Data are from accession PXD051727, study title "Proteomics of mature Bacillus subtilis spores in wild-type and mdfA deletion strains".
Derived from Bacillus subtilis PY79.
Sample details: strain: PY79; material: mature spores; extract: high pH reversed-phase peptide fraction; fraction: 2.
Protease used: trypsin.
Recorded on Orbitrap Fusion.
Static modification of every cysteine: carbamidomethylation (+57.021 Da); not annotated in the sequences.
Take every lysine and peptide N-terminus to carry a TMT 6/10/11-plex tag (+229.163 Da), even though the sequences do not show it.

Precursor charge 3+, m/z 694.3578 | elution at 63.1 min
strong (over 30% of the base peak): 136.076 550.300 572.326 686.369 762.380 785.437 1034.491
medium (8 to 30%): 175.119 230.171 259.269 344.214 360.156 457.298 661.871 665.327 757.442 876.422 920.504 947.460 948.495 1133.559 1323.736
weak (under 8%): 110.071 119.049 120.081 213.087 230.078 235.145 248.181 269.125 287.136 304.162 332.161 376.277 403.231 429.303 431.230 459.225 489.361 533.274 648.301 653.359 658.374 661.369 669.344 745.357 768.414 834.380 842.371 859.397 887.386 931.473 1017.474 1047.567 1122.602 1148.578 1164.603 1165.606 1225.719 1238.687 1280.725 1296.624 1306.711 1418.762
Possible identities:
* NIDNVYVSANPDFVER (very strong)
Precursor error: +4.2 ppm
Matched intensity: 82%
Measured neutral mass: 2080.052 Da
Identified fragments: 120.081 -> immonium F; 136.076 -> immonium Y; 175.119 -> y1+; 213.087 -> PD internal; 230.078 -> DN internal; 230.171 -> tag ion; 287.136 -> y2-NH3+; 304.162 -> y2+; 344.214 -> b1+; 360.156 -> PDF internal; 403.231 -> y3+; 429.303 -> a2+; 457.298 -> b2+; 459.225 -> PDFV internal; 533.274 -> y4-NH3+; 550.300 -> y4+; 572.326 -> b3+; 648.301 -> y5-NH3+; 658.374 -> a4+; 665.327 -> y5+; 669.344 -> b4-NH3+; 686.369 -> b4+; 745.357 -> y6-NH3+; 757.442 -> a5+; 762.380 -> y6+; 768.414 -> b5-NH3+; 785.437 -> b5+; 859.397 -> y7-NH3+; 876.422 -> y7+; 920.504 -> a6+; 931.473 -> b6-NH3+; 947.460 -> y8+; 948.495 -> b6+; 1017.474 -> y9-NH3+; 1034.491 -> y9+; 1047.567 -> b7+; 1133.559 -> y10+; 1296.624 -> y11+